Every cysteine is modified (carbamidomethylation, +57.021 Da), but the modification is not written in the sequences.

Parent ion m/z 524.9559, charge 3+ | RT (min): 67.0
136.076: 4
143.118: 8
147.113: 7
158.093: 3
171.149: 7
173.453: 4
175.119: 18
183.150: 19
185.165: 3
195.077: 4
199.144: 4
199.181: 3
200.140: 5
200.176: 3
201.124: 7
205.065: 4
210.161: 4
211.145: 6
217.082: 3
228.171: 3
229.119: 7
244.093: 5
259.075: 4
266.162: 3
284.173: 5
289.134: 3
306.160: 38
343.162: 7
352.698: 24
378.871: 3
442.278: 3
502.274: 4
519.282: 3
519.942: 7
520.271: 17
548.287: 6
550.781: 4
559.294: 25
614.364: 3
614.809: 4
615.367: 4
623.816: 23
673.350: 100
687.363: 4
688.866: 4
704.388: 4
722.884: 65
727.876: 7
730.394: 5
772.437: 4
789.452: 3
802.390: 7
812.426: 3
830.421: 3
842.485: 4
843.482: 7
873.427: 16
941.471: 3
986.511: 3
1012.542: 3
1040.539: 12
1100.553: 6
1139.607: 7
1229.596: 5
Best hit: KVVENIADRLEMR [0.99]
Cleavages seen: 9 of 12; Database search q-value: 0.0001; Protein match: N-acetylmuramoyl-L-alanine amidase (amiD3, D5RBU0); Residues: 226-238; Stretches of unproven order: I6-D8, L10-E11
Assignments: 175.119 -> y1 +R, 306.160 -> y2 +M, 548.287 -> y4 +LE, 704.388 -> y5 +R, 352.698 -> y5(2+), 502.274 -> y8(2+) +IAD, 559.294 -> y9(2+) +N, 623.816 -> y10(2+) +E, 673.350 -> y11(2+) +V, 722.884 -> y12(2+) +V, 228.171 -> b2 +KV, 158.093 -> y1-NH3, 289.134 -> y2-NH3, 687.363 -> y5-NH3, 802.390 -> y6-NH3, 873.427 -> y7-NH3, 986.511 -> y8-NH3, 1100.553 -> y9-NH3, 550.781 -> y9-NH3(2+), 1229.596 -> y10-NH3, 614.809 -> y10-H2O(2+), 210.161 -> b2-H2O, 211.145 -> b2-NH3, 200.176 -> a2, 519.282 -> p-NH3(3+), 171.149 -> int(VV-CO), 199.144 -> int(VV), 201.124 -> int(VE-CO), 229.119 -> int(VE), 244.093 -> int(EN), 343.162 -> int(VEN)

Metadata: The biological source of the sample is Fusobacterium nucleatum subsp. nucleatum ATCC 23726. Peptides were produced with trypsin as the protease. Fragmentation was carried out by HCD, with Orbitrap Fusion as the instrument.